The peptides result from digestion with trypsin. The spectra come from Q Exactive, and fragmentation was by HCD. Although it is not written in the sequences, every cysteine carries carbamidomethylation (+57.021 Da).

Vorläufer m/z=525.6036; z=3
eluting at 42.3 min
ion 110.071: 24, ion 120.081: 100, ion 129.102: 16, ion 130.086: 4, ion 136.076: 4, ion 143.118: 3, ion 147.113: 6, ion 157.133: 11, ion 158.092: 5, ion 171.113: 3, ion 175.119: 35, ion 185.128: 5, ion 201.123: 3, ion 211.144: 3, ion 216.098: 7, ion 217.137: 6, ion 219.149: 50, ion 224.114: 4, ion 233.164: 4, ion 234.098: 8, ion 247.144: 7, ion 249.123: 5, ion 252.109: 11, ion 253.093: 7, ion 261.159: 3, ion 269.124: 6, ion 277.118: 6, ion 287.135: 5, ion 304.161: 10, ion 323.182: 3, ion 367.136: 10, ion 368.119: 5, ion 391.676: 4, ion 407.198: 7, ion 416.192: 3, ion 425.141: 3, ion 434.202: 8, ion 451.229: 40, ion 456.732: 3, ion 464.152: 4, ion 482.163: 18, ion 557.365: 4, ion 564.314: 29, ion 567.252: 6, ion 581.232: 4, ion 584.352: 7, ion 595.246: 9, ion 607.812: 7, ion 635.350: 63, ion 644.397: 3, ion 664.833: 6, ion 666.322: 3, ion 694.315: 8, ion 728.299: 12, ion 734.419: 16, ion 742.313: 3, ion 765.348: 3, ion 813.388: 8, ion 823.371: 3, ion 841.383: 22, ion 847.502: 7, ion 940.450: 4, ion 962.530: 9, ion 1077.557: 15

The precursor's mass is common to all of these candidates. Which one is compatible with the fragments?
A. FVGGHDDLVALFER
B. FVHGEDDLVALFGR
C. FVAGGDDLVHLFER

FVGGHDDLVALFER (A).

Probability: 99%
Fragment ions: 110.071 is immonium H | 120.081 is immonium F | 143.118 is int(VA-CO) | 157.133 is int(AL-CO) | 158.092 is y1-NH3 | 171.113 is int(VA) | 175.119 is y1 | 185.128 is int(AL) | 219.149 is a2 | 233.164 is int(LF-CO) | 247.144 is b2 | 249.123 is int(FE-CO) | 252.109 is int(GGH) | 253.093 is int(HD) | 261.159 is int(LF) | 277.118 is int(FE) | 287.135 is y2-NH3 | 304.161 is b3 | 367.136 is int(GGHD) | 368.119 is int(HDD) | 425.141 is int(GHDD) | 434.202 is y3-NH3 | 451.229 is y3 | 564.314 is y4 | 607.812 is y10++ | 635.350 is y5 | 664.833 is y12++ | 728.299 is b7 | 734.419 is y6 | 813.388 is a8 | 823.371 is b8-H2O | 841.383 is b8 | 847.502 is y7 | 940.450 is b9 | 962.530 is y8 | 1077.557 is y9